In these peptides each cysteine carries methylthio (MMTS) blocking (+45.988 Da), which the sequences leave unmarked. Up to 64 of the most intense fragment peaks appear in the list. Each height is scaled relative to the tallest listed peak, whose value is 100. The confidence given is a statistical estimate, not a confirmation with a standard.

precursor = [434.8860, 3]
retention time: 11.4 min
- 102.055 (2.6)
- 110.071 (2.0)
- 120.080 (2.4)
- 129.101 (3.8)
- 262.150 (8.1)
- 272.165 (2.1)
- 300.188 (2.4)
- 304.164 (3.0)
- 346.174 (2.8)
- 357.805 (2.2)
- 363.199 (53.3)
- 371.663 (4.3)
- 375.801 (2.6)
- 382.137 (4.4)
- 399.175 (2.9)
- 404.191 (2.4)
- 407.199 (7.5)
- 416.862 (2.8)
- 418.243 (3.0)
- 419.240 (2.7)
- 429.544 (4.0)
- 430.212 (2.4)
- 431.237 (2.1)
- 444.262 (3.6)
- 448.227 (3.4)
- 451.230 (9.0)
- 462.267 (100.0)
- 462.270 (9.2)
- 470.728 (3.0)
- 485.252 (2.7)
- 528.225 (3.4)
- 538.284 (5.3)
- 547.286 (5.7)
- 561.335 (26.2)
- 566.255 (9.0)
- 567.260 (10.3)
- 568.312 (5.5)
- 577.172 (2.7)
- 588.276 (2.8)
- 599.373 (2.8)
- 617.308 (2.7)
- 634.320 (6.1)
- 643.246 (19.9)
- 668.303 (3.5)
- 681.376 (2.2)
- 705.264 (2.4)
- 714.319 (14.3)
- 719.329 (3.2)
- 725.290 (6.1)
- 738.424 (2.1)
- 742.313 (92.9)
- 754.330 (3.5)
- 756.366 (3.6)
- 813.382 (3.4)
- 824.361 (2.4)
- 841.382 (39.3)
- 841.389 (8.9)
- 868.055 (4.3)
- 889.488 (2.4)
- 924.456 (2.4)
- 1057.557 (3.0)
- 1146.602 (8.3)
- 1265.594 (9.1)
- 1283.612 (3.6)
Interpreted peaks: 462.267 -> y4; 742.313 -> b6; 363.199 -> y3; 841.382 -> b7; 561.335 -> y5; 643.246 -> b5; 714.319 -> a6; 262.150 -> y2; 725.290 -> b6-17; 382.137 -> internal HED; 371.663 -> b6^2+; 444.262 -> y4-18; 528.225 -> b4; 813.382 -> a7; 470.728 -> b8^2+; 399.175 -> b3; 346.174 -> y3-17; 102.055 -> imm(E); 824.361 -> b7-17; 120.080 -> imm(F); 272.165 -> y5-18^2+; 110.071 -> imm(H)
Suggested sequence: NFHEDVVVTSR
ID confidence: firm, 99%
Molecular formula: C56H87N17O19
Share of listed intensity explained: 69%
Cleavages seen: 7 of 10
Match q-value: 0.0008
Protein match: RRM domain-containing protein (Tb03.27F10.290, Q57WY6)
Residues: 107-117
Measured neutral mass: 1301.636 Da

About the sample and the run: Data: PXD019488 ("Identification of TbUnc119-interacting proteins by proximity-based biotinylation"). This sample is of Trypanosoma brucei origin. The sample: strain: procyclic form; material: cells; genotype: N-terminal BioID2 fusion of TbUnc119 (3HA-BioID2-TbUnc119), cumate-inducible; treatment: proximity biotinylation bait: TbUnc119; extract: streptavidin affinity-purified biotinylated proteins, on-bead trypsin digest. Cleaved with trypsin. The instrument in this experiment was TripleTOF 5600.